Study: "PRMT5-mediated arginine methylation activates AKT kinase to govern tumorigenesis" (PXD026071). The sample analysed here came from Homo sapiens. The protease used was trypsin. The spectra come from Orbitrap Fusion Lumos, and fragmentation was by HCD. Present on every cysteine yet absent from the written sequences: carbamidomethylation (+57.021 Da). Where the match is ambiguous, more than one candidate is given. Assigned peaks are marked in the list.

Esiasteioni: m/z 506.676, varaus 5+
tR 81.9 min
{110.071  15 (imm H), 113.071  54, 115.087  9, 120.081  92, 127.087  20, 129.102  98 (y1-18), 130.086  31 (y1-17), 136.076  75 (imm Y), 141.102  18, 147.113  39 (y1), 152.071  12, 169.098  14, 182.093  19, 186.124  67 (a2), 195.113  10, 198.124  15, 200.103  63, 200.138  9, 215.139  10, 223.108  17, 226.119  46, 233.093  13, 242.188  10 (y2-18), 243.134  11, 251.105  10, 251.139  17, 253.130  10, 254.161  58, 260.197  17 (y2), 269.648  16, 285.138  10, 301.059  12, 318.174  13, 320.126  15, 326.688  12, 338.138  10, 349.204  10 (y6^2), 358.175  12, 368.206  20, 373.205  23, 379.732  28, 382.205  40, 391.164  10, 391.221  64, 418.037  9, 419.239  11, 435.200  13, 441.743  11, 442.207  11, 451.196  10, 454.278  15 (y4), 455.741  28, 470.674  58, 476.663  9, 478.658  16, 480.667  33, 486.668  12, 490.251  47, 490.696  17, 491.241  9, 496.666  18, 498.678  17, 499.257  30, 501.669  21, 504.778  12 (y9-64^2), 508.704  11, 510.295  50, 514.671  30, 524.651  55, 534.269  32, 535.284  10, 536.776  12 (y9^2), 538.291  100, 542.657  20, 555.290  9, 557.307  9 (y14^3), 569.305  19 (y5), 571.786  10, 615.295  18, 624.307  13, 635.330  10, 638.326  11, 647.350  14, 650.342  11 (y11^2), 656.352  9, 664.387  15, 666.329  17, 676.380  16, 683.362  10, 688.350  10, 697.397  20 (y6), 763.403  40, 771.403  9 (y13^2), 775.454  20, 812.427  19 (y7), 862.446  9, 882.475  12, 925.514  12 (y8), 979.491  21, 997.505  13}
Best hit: NVVYRDLKLENLM[Oxidation]LDKDGHIK
Estimated confidence: near certain, 99%
Protein match: RAC-alpha serine/threonine-protein kinase (AKT1, P31749) | Position in protein: 269-289 | Precursor neutral mass: 2528.344 Da | Order taken from the database: N1-L7, L9-E10, N11-L12, G18-H19